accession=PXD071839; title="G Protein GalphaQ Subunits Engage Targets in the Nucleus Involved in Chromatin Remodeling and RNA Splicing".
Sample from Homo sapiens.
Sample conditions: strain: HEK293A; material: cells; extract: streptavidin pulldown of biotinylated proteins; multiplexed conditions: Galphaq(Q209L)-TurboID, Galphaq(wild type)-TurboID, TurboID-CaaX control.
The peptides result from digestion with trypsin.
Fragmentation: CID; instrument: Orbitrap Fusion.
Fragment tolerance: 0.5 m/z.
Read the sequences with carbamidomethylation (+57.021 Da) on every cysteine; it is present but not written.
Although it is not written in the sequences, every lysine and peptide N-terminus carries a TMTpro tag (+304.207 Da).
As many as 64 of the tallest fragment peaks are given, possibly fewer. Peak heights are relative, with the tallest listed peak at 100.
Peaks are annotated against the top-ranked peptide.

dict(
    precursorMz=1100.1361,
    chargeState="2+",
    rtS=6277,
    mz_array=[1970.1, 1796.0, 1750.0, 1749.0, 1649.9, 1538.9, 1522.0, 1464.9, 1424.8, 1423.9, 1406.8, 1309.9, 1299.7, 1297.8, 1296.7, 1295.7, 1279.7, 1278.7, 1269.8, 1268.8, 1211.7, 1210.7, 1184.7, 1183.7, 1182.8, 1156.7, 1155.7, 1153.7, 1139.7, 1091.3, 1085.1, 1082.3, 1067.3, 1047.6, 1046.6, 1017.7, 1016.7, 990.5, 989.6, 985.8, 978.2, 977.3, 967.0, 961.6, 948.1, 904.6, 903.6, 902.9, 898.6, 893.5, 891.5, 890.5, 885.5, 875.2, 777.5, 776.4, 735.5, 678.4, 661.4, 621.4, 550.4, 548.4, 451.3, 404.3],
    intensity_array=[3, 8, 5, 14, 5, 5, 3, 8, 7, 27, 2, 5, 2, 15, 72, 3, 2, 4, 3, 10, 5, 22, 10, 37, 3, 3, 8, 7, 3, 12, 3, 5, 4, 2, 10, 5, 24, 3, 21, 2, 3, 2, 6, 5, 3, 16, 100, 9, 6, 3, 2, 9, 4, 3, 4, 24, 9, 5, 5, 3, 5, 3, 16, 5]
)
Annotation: {"y(1) +K": 451.3, "y(2) +V": 550.4, "y(3) +A": 621.4, "y(4) +G": 678.4, "y(5) +G": 735.5, "y(7) +PA": 903.6, "y(8) +L": 1016.7, "y(9) +H": 1153.7, "y(10) +G": 1210.7, "y(11) +V": 1309.9, "y(12) +N": 1423.9, "y(13) +D": 1538.9, "y(16) +GSL": 1796.0, "y(16)++": 898.6, "b(1) +V": 404.3, "b(3) +GS": 548.4, "b(5) +LD": 776.4, "b(6) +N": 890.5, "b(7) +V": 989.6, "b(8) +G": 1046.6, "b(9) +H": 1183.7, "b(10) +L": 1296.7, "b(12) +PA": 1464.9, "b(15) +GGA": 1649.9, "b(16) +V": 1749.0, "y(7)-H2O": 885.5, "y(12)-NH3": 1406.8, "b(10)-H2O": 1278.7, "a(7)": 961.6, "a(9)": 1155.7, "a(10)": 1268.8, "precursor-H2O++": 1091.3, "b(5) isotope": 777.5, "b(6) isotope": 891.5, "y(7) isotope": 904.6, "b(7) isotope": 990.5, "y(8) isotope": 1017.7, "b(8) isotope": 1047.6, "b(9) isotope": 1184.7, "y(10) isotope": 1211.7, "b(10) isotope": 1297.8, "y(12) isotope": 1424.8, "b(16) isotope": 1750.0}
Hits:
#1 VGSLDNVGHLPAGGAVK [confident]
Mods: only the fixed ones; Calculated mass: 2198.2668 Da; Precursor mass error: -4.2 ppm; Matched intensity: 88%; Backbone bonds with an ion: 14 of 16; Protein match: Microtubule-associated protein 4 (MAP4, P27816); Residues: 1071-1087; Neutral mass: 2198.258 Da; Order taken from the database: G2-S3, P11-A12